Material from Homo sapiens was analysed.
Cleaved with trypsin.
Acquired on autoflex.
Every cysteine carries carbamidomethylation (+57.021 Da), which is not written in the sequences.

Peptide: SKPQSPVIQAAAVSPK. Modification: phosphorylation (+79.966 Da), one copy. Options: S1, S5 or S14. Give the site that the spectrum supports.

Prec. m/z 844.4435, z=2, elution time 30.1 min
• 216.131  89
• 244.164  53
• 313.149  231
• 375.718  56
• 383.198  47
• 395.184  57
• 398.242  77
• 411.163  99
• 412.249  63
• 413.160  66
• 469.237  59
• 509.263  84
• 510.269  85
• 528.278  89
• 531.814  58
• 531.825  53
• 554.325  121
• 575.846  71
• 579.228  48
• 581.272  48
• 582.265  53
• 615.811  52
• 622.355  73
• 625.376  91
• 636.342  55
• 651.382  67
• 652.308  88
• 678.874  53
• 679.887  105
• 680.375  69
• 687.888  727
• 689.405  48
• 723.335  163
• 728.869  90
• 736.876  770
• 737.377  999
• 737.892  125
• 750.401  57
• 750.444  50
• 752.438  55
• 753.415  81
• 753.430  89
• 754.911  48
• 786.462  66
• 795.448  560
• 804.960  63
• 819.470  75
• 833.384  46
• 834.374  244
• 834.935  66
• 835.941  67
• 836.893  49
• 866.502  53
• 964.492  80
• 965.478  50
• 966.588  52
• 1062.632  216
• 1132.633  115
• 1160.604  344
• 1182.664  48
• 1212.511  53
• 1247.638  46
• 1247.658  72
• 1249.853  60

Placement on S14 fits y3 at 411.163, y7 at 723.335 and y11 at 1160.604; placement on S5 does not. Compatible with y7 at 723.335, y14²⁺ at 736.876 and y11 at 1160.604: S14. Not compatible: S1. The location is S14: SKPQSPVIQAAAVS[Phospho]PK.

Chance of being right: 99%
Ions assigned: y14²⁺+i = 737.377, y14²⁺ = 736.876, y14-H3PO4²⁺ = 687.888, prec-H3PO4²⁺ = 795.448, y11 = 1160.604, y8-NH3 = 834.374, internal-PQS = 313.149, y11-H3PO4 = 1062.632, y7 = 723.335, y6-H3PO4 = 554.325, y3 = 411.163, y7-H3PO4 = 625.376, b2 = 216.131, y8-H3PO4 = 753.430, b5 = 528.278, y6 = 652.308, b5-H2O = 510.269, y9 = 964.492, b8-H2O = 819.470, internal-PQSPVI = 622.355, prec-NH3²⁺ = 835.941, y4-H3PO4 = 412.249, y11-H3PO4²⁺ = 531.814, y2 = 244.164, y9-H3PO4 = 866.502, y12-NH3²⁺ = 615.811, y5 = 581.272, y8-H2O = 833.384, y12 = 1247.638